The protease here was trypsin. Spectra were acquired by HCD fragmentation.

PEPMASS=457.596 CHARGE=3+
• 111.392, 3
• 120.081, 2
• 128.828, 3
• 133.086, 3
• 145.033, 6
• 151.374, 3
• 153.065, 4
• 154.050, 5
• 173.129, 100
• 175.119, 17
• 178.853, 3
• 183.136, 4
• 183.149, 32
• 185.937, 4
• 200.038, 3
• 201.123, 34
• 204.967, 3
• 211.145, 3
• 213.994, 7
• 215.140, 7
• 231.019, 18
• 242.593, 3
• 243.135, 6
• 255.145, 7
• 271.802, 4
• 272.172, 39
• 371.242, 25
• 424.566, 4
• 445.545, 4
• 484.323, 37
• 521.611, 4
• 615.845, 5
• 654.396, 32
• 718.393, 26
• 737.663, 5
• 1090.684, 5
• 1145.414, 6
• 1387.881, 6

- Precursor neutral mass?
  First m/z − 1.00728, then × 3: 1369.766 Da.

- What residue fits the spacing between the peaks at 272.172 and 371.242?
  That is a gap of 99.070, so it matches valine (V) (residue mass 99.068).

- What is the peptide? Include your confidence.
  SLIEPISM[+15.9949]IVPR, 0.99

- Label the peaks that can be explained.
  a2 (173.129); y1 (175.119); internal-PI-28 (183.149); b2 (201.123); internal-PI (211.145); internal-IE-28 (215.140); internal-IE (243.135); y2-17 (255.145); y2 (272.172); y3 (371.242); y4 (484.323); y6-64 (654.396); y6 (718.393)

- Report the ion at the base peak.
  Identity of m/z 173.129: a2 - the first 2 residues (SL), charge 1+, minus CO.